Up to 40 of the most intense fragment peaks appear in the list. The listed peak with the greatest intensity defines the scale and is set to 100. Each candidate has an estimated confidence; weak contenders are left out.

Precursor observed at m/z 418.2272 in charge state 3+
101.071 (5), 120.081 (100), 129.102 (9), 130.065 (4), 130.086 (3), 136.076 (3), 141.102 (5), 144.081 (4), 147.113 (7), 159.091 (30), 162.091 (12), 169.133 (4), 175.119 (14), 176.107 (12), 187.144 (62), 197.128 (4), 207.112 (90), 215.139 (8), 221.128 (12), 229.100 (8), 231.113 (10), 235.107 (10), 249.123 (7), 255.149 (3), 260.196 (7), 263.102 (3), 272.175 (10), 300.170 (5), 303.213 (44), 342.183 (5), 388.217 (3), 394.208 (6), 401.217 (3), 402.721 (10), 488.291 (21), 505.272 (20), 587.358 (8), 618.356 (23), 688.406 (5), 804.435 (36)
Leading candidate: SFTIWLSDKR
How sure: 0.99
Also possible: none
Modified residues: none | Elemental formula: C58H89N15O16 | Protein match: Desmocollin-3 (DSC3, Q14574) | Organism: Homo sapiens | Order not fixed by the main ion series: S1-F2, T3-I4, S7-D8
Annotation: 120.081 = immonium F, 207.112 = a(2), 187.144 = TI-CO internal, 303.213 = y(2), 804.435 = y(6), 159.091 = immonium W, 618.356 = y(5), 505.272 = y(4), 175.119 = y(1), 221.128 = FT-CO internal, 235.107 = b(2), 231.113 = FT-H2O internal, 402.721 = y(6)^2+, 272.175 = IW-CO internal, 215.139 = TI internal, 249.123 = FT internal, 394.208 = y(6)-NH3^2+, 300.170 = IW internal, 197.128 = TI-H2O internal, 401.217 = y(3)-NH3

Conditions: Species sampled: Homo sapiens. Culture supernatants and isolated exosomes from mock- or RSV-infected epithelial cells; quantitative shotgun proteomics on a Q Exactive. Digestion enzyme: trypsin. How were the ions fragmented? By HCD.